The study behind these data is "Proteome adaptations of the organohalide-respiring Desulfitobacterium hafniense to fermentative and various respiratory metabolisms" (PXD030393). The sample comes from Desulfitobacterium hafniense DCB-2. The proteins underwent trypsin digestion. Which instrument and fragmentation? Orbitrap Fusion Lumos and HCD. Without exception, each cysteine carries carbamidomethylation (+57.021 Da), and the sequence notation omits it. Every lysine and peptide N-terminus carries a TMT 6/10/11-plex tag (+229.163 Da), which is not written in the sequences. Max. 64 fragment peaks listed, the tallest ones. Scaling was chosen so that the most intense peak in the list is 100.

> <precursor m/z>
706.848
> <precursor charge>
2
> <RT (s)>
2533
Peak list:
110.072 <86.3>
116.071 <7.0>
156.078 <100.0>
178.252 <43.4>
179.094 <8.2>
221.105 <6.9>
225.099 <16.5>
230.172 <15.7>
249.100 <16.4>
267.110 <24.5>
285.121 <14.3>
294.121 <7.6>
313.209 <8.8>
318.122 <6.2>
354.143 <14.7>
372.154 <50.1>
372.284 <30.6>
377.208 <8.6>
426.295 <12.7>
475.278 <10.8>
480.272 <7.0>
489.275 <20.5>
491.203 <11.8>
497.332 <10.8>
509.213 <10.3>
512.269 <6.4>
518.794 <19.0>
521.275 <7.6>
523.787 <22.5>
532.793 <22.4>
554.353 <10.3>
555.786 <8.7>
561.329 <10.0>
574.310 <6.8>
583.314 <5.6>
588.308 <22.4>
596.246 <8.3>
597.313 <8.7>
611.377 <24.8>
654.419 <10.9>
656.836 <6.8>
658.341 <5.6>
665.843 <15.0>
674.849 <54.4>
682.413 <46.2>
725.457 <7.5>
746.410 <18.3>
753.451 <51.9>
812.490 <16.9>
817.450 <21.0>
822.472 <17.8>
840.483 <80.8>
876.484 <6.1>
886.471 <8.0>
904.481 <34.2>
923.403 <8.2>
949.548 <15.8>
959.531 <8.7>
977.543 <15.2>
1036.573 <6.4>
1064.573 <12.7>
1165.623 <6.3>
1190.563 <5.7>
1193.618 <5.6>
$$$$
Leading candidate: M[Oxidation]IAGGAASHSEH
Reliability: almost certain
Theoretical neutral mass: 1411.6717 Da; Backbone bonds with an ion: 9 of 11; Protein match: Carbon monoxide dehydrogenase (Dhaf_2798, B8FXA3); Neutral mass: 1411.681 Da; Specificity: one end was not made by the enzyme; Residues whose order the peaks leave open: G4-A6
Labelled peaks: {"imm H": 110.072, "y1": 156.078, "whole tag": 230.172, "y2-H2O": 267.110, "y2": 285.121, "y3-H2O": 354.143, "y3": 372.154, "b1": 377.208, "b2-CH4SO": 426.295, "y4-H2O": 491.203, "b3-CH4SO": 497.332, "y4": 509.213, "b9-H2O++": 512.269, "b9++": 521.275, "b4-CH4SO": 554.353, "b10-H2O++": 555.786, "b3": 561.329, "y5": 596.246, "b5-CH4SO": 611.377, "precursor-CH4SO++": 674.849, "b6-CH4SO": 682.413, "b6": 746.410, "b7-CH4SO": 753.451, "b7": 817.450, "b8-CH4SO": 840.483, "a8": 876.484, "b8-H2O": 886.471, "b8": 904.481, "y10": 923.403, "b9-CH4SO": 977.543, "b10-CH4SO": 1064.573, "b11-CH4SO": 1193.618}